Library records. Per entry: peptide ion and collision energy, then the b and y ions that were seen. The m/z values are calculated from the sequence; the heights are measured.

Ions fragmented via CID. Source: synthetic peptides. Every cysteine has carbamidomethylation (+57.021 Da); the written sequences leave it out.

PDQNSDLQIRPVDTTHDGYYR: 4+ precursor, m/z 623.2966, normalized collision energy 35
213.0870 5 b2
338.1823 1 y2
341.1456 9 b3
405.6801 28 y6(2+)
455.1885 5 b4
456.2039 5 y7(2+)
493.9040 3 y12(3+)
501.2456 2 y3
506.7278 54 y8(2+)
531.5987 5 y13(3+)
542.2205 5 b5
558.2671 24 y4
564.2413 3 y9(2+)
574.2849 8 y14(3+)
584.2913 3 b10(2+)
606.6307 11 b16(3+)
611.9796 100 y15(3+)
613.7755 8 y10(2+)
632.8177 2 b11(2+)
644.9731 16 b17(3+)
650.3219 14 y16(3+)
657.2474 21 b6
662.3018 6 y11(2+)
673.2940 33 y5
679.3326 35 y17(3+)
682.3519 2 b12(2+)
717.3469 38 y18(3+)
718.3347 19 b19(3+)
739.8654 44 b13(2+)
760.0331 25 y19(3+)
772.6891 7 b20(3+)
790.3892 5 b14(2+)
796.8944 9 y13(2+)
798.3754 58 y20(3+)
810.3529 13 y6
840.9130 9 b15(2+)
860.9237 9 y14(2+)
898.3901 2 b8
911.4006 2 y7
917.4658 8 y15(2+)
966.9559 2 b17(2+)
974.9792 2 y16(2+)
1012.4483 2 y8
1018.4952 7 y17(2+)
1075.5167 10 y18(2+)
1076.9983 4 b19(2+)
1139.5460 2 y19(2+)
1167.5753 2 b10

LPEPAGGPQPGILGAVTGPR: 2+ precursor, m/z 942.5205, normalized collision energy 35
329.1932 2 y3
340.1867 2 b3
430.2408 5 y4
508.2766 9 b5
529.3093 3 y5
565.2980 2 b6
600.3464 2 y6
622.3195 5 b7
631.8644 2 y13(2+)
657.3679 15 y7
660.3751 2 y14(2+)
688.8859 3 y15(2+)
724.4044 1 y16(2+)
770.4519 19 y8
772.9308 100 y17(2+)
837.4521 5 y18(2+)
847.4308 13 b9
883.5359 3 y9
885.9785 22 y19(2+)
1001.5051 2 b11
1037.6102 73 y11
1114.5891 6 b12
1165.6688 3 y12
1227.6732 5 b13
1262.7216 28 y13
1319.7430 15 y14
1355.7318 2 b15
1376.7645 15 y15
1447.8016 3 y16
1454.8002 3 b16
1544.8544 10 y17
1555.8479 1 b17
1673.8970 4 y18

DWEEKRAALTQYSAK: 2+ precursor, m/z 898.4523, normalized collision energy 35
302.1135 2 b2
305.1819 2 y3
431.1561 2 b3
468.2453 5 y4
560.1987 2 b4
596.3038 3 y5
618.8566 12 y11(2+)
664.8333 2 b11(2+)
683.3779 10 y12(2+)
688.2937 1 b5
697.3515 10 y6
746.3650 2 b12(2+)
747.8992 4 y13(2+)
789.8810 4 b13(2+)
810.4356 7 y7
825.3995 7 b14(2+)
840.9388 100 y14(2+)
844.3948 4 b6
881.4727 7 y8
915.4319 2 b7
952.5098 6 y9
986.4690 6 b8
1099.5531 12 b9
1108.6110 5 y10
1200.6007 3 b10
1236.7059 4 y11
1328.6593 7 b11
1491.7227 6 b12
1578.7546 2 b13
1649.7919 1 b14

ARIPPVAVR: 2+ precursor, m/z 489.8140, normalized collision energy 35
175.1190 31 y1
228.1455 40 b2
268.1712 2 b5(2+)
271.1765 5 y5(2+)
274.1874 4 y2
317.7054 1 b6(2+)
319.7029 36 y6(2+)
341.2296 13 b3
345.2245 6 y3
353.2239 10 b7(2+)
376.2449 2 y7(2+)
402.7581 4 b8(2+)
438.2823 3 b4
444.2929 5 y4
454.2954 8 y8(2+)
541.3456 19 y5
634.4035 19 b6
638.3984 100 y6
705.4406 40 b7
751.4825 63 y7
804.5090 36 b8

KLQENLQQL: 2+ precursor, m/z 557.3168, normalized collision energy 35
242.1863 21 b2
260.1605 20 y2
363.7109 5 b6(2+)
370.2449 18 b3
388.2191 9 y3
427.7402 25 b7(2+)
491.7694 100 b8(2+)
499.2875 9 b4
501.3031 6 y4
613.3304 10 b5
615.3461 4 y5
726.4145 27 b6
744.3887 6 y6
854.4730 61 b7
872.4472 3 y7
982.5316 6 b8

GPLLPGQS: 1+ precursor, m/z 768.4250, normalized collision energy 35
234.1084 2 y2
268.1656 2 b3
291.1299 1 y3
381.2496 2 b4
388.1827 100 y4
478.3024 1 b5
501.2667 13 y5
535.3239 3 b6
663.3824 18 b7

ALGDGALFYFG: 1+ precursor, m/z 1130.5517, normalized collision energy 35
485.2354 5 b6
533.2394 3 y4
598.3195 19 b7
646.3235 4 y5
717.3607 18 y6
745.3879 60 b8
774.3821 11 y7
889.4091 2 y8
908.4512 100 b9
946.4305 17 y9
1055.5197 79 b10

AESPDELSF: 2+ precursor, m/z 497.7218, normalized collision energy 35
166.0863 74 y1
201.0870 20 b2
253.1183 48 y2
288.1190 18 b3
366.2024 74 y3
385.1718 26 b4
610.2719 6 y5
629.2413 100 b6
707.3246 21 y6
742.3254 47 b7
794.3567 10 y7
829.3574 94 b8

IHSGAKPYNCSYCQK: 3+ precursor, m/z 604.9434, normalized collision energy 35
251.1503 13 b2
338.1823 1 b3
561.7208 10 y8(2+)
564.7664 1 b10(2+)
594.3358 1 b6
598.2654 1 y4
674.2947 1 y10(2+)
685.2974 1 y5
738.3239 18 y12(2+)
781.8400 100 y13(2+)
833.8587 1 b14(2+)
850.3694 3 y14(2+)
1219.4871 2 y9

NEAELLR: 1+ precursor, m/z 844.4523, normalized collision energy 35
244.0928 2 b2
288.2030 3 y2
315.1299 8 b3
401.2871 24 y3
444.1725 100 b4
530.3297 7 y4
557.2566 24 b5
670.3406 2 b6

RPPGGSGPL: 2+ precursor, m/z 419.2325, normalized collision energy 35
229.1547 52 y2
254.1611 26 b2
286.1761 20 y3
305.1588 6 b7(2+)
351.2139 2 b3
353.6852 100 b8(2+)
373.2082 7 y4
408.2354 7 b4
430.2296 2 y5
465.2568 8 b5
487.2511 2 y6
552.2889 26 b6
584.3038 24 y7
609.3104 82 b7
681.3566 1 y8

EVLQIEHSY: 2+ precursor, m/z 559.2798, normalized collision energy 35
182.0812 7 y1
229.1183 9 b2
269.1132 7 y2
324.6530 27 y5(2+)
342.2024 6 b3
388.6823 8 y6(2+)
406.1721 32 y3
425.2269 2 b7(2+)
445.2243 42 y7(2+)
468.7429 21 b8(2+)
470.2609 6 b4
494.7585 3 y8(2+)
535.2147 63 y4
583.3450 9 b5
648.2988 100 y5
712.3876 7 b6
776.3574 26 y6
849.4465 5 b7
889.4414 29 y7
936.4785 7 b8

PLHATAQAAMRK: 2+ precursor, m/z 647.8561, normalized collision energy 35
303.2139 2 y2
348.2030 9 b3
419.2401 7 b4
434.2544 3 y3
474.2582 3 y9(2+)
505.2915 6 y4
520.2878 5 b5
542.7877 100 y10(2+)
574.8033 31 b11(2+)
576.3286 11 y5
591.3250 8 b6
599.3297 15 y11(2+)
704.3872 12 y6
719.3835 4 b7
775.4243 16 y7
790.4206 5 b8
861.4577 4 b9
876.4720 37 y8
947.5091 34 y9
992.4982 3 b10
1084.5680 7 y10

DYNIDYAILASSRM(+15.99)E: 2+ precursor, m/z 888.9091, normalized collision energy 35
279.0975 2 b2
295.0958 10 y2
393.1405 7 b3
451.1969 15 y3
461.7368 1 y8(2+)
506.2245 8 b4
538.2290 34 y4
621.2515 6 b5
625.2610 100 y5
692.8425 1 y12(2+)
696.2981 82 y6
741.8648 9 b13(2+)
749.8640 6 y13(2+)
784.3148 13 b6
809.3822 85 y7
815.3825 12 b14(2+)
831.3956 1 y14(2+)
855.3519 21 b7
922.4662 34 y8
968.4360 57 b8
993.5034 27 y9
1081.5200 62 b9
1152.5571 79 b10
1156.5667 17 y10
1239.5892 26 b11
1271.5936 30 y11
1326.6212 2 b12
1384.6777 5 y12
1482.7223 42 b13
1498.7206 2 y13